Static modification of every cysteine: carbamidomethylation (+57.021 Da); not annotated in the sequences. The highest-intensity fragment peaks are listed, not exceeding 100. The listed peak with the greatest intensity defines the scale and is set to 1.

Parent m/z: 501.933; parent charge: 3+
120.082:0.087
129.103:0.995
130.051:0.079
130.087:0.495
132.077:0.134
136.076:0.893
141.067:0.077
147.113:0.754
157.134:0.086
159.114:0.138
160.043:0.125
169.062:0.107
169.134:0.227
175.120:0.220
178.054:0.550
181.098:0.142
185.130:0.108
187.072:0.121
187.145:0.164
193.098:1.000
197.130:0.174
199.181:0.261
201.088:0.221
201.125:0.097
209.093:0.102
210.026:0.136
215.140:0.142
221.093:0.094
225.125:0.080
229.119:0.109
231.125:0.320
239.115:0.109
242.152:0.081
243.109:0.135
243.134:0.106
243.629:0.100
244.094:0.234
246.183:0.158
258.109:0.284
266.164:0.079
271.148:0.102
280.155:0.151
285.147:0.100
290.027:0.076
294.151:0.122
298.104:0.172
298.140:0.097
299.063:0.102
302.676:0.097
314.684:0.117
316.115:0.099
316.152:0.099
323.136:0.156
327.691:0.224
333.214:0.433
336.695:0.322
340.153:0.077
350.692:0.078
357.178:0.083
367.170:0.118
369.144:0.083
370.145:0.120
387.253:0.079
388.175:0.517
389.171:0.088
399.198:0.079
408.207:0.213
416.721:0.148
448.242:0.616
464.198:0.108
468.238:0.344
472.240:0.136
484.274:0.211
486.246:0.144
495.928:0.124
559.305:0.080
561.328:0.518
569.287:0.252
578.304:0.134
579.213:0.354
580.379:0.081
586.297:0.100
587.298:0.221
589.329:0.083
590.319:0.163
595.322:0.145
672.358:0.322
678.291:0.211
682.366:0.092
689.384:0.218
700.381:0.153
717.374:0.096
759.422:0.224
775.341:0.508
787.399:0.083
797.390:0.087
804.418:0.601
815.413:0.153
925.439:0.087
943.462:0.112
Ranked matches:
* GYKHTLN[Deamidated]QIDSVK | very high, 99%
Modified residues: deamidation on N7 | Formula: C66H106N18O22 | Explained intensity: 56% | Protein: Alpha-2-HS-glycoprotein (AHSG, P12763) | Residues: 55-67 | Organism: Bos taurus | Observed mass: 1502.777 Da
Ion assignments:
* 147.113 = y1
* 246.183 = y2
* 333.214 = y3
* 448.242 = y4
* 561.328 = y5
* 689.384 = y6
* 804.418 = y7
* 578.304 = y10^2
* 221.093 = b2
* 486.246 = b4
* 243.629 = b4^2
* 587.298 = b5
* 294.151 = b5^2
* 700.381 = b6
* 350.692 = b6^2
* 815.413 = b7
* 408.207 = b7^2
* 943.462 = b8
* 472.240 = b8^2
* 586.297 = b10^2
* 129.103 = y1-H2O
* 130.087 = y1-NH3
* 672.358 = y6-NH3
* 468.238 = b4-H2O
* 569.287 = b5-H2O
* 285.147 = b5-H2O^2
* 682.366 = b6-H2O
* 797.390 = b7-H2O
* 399.198 = b7-H2O^2
* 925.439 = b8-H2O
* 193.098 = a2
* 559.305 = a5
* 495.928 = precursor-H2O^3
* 187.145 = int. TL-CO
* 197.130 = int. TL-H2O
* 201.125 = int. LN[Deamidated]-CO
* 215.140 = int. TL
* 229.119 = int. LN[Deamidated]
* 239.115 = int. HT
* 242.152 = int. QI
* 244.094 = int. N[Deamidated]Q
* 266.164 = int. KH
* 298.140 = int. IDS-H2O
* 316.152 = int. IDS
* 357.178 = int. LN[Deamidated]Q
* 136.076 = immonium Y

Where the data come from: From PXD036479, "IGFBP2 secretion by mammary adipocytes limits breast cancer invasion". organism=Homo sapiens. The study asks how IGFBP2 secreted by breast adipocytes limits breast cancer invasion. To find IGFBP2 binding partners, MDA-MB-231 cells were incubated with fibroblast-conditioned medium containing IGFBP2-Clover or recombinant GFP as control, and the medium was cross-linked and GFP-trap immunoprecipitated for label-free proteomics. Digestion was done with trypsin. Fragmentation: HCD; instrument: Q Exactive HF.